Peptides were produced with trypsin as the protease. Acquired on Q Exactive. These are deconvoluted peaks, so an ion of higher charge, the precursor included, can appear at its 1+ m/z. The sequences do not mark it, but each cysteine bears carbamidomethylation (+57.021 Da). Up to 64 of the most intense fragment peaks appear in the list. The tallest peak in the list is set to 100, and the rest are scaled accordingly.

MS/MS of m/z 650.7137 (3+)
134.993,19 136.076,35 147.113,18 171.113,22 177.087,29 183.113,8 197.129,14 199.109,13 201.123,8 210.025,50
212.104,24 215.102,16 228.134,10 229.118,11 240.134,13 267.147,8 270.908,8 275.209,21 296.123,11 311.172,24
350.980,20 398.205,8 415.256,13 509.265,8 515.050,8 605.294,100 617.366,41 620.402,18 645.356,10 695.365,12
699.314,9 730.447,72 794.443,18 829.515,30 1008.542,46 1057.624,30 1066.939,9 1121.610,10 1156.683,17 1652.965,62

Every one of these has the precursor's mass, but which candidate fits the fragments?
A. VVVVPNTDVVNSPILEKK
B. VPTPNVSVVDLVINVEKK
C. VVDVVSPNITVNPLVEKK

(B)
Matched fragment ions of the b and y series: 2 for A, 15 for B and 2 for C.

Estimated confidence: firm, 99%
Fragment matches:
147.113  y1
275.209  y2
617.366  y5
730.447  y6
829.515  y7
415.256  y7^2+
1057.624  y9
1156.683  y10
1652.965  y15
197.129  b2
509.265  b5
695.365  b7
794.443  b8
1008.542  b10
1121.610  b11
171.113  PT-CO internal
199.109  PT internal
201.123  DL-CO internal
212.104  PN internal
215.102  VD internal
228.134  IN internal
229.118  DL internal
311.172  PNV internal
398.205  PNVS internal